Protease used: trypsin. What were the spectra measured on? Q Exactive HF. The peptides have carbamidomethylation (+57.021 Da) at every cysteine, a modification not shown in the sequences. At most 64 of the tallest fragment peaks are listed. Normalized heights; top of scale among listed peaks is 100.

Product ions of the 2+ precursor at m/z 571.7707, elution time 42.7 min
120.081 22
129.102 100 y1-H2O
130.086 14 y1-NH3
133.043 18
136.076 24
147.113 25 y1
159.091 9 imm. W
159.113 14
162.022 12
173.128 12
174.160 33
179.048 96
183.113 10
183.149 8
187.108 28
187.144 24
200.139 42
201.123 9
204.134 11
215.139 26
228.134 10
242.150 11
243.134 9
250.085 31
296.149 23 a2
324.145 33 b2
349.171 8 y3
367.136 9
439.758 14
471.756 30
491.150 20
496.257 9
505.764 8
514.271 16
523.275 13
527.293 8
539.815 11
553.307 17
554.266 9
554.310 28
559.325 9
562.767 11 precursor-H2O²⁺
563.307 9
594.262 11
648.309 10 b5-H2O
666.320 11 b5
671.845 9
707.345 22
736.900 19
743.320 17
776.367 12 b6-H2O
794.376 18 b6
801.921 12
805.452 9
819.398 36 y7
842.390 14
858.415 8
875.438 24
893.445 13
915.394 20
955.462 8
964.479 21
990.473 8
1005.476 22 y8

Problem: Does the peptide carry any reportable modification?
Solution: No, nothing to report.

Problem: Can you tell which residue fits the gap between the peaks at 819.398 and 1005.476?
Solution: The separation is 186.078, consistent with tryptophan (W) at residue mass 186.079.

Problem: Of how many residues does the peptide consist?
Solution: 9 amino acid residues.

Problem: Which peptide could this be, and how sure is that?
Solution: HWGVWQSDK - 99%

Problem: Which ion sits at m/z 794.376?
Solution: m/z 794.376 = b6; the first 6 residues (HWGVWQ), charge 1+.

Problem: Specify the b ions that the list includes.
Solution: b2, b5 and b6.

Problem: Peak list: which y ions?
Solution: y1, y3, y7 and y8.